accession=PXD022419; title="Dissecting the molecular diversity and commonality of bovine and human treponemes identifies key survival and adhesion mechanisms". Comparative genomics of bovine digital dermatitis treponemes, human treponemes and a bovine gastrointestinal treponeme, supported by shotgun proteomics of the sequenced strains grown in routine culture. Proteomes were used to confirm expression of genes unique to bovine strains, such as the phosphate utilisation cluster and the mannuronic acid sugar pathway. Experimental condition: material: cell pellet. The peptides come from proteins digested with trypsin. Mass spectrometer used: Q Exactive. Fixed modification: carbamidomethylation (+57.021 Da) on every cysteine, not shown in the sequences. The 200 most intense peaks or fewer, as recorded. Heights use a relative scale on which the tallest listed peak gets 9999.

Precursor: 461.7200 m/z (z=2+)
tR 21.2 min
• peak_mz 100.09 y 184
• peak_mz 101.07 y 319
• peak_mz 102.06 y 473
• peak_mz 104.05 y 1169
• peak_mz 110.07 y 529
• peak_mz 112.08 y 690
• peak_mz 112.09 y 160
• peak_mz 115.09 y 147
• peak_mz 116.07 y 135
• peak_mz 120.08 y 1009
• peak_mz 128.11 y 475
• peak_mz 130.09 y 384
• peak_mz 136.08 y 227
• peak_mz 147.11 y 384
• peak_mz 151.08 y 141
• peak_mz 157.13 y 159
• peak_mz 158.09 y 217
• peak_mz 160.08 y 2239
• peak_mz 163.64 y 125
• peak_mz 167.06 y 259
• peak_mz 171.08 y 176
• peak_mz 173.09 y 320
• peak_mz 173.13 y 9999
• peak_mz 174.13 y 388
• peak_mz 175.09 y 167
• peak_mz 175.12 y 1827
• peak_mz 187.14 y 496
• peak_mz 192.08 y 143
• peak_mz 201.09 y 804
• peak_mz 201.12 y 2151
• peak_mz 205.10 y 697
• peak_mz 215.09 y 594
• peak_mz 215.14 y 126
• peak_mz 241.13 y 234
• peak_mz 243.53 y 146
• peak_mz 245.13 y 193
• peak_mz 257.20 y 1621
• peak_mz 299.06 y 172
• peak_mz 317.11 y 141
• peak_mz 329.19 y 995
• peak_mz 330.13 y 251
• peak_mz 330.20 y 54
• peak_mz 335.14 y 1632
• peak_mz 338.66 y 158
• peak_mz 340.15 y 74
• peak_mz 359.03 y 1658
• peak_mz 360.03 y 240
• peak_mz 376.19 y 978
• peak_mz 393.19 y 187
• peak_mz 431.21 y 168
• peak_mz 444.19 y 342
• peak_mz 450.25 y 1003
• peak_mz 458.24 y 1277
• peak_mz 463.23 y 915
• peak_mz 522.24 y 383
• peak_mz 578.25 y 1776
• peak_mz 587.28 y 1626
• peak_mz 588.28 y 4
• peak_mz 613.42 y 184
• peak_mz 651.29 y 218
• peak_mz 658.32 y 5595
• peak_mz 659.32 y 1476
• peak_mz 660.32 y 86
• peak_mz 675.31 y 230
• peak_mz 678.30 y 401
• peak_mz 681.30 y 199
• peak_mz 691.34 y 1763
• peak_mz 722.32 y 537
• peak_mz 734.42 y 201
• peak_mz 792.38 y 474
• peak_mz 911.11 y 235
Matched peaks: 175.12: y1; 393.19: y3; 522.24: y4; 651.29: y5; 722.32: y6; 201.12: b2; 158.09: y1-NH3; 329.19: y3-CH4SO; 458.24: y4-CH4SO; 587.28: y5-CH4SO; 658.32: y6-CH4SO; 173.13: a2; 330.13: internal AEE; 102.06: immonium E; 104.05: immonium M; 112.09: immonium R-NH3; 174.13: a2 isotope; 330.20: y3-CH4SO isotope; 588.28: y5-CH4SO isotope; 659.32: y6-CH4SO isotope; 660.32: y6-CH4SO 2nd isotope
Proposed peptides:
* SLAEEAM[+15.9949]R, high
PTMs: oxidation on M7
Elemental formula: C36H63N11O15S
Mass error: +3.1 ppm
From protein: Large ribosomal subunit protein uL16 (rplP, A0AA87NTZ9)
Location: 113-120
Precursor neutral mass: 921.425 Da
Stretches of unproven order: S1-L2, A6-M7